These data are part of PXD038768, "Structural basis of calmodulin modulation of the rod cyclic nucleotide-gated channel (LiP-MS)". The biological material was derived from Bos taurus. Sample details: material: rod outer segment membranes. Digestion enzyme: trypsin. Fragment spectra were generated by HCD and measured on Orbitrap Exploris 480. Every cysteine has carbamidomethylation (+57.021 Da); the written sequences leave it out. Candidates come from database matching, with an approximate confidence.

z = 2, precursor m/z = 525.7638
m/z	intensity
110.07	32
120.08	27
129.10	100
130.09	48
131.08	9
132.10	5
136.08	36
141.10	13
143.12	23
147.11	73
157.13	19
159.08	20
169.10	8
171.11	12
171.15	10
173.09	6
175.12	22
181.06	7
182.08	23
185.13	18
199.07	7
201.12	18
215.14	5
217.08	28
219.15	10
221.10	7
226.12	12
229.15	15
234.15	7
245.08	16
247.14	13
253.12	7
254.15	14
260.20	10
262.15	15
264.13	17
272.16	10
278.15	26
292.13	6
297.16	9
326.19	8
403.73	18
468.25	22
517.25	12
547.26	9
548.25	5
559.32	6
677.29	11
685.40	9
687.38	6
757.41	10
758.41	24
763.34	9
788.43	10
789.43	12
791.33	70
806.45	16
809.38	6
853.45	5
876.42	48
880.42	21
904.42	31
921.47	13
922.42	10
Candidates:
* DEFRENLK | 0.99
Modifications: none
Chemical formula: C45H71N13O16
Calculated monoisotopic mass: 1049.5142 Da
Error: -1.1 ppm
Explained intensity: 48%
Bonds covered: 6 of 7
Residues whose order the peaks leave open: F3-R4
Identified fragments: 120.08 (Imm-F), 129.10 (y1-18), 130.09 (y1-17), 147.11 (y1), 217.08 (a2), 245.08 (b2), 260.20 (y2), 403.73 (y6^2+), 468.25 (y7^2+), 517.25 (p-17^2+), 547.26 (internal-FREN), 548.25 (b4), 677.29 (b5), 763.34 (a6), 791.33 (b6), 806.45 (y6), 876.42 (a7), 904.42 (b7)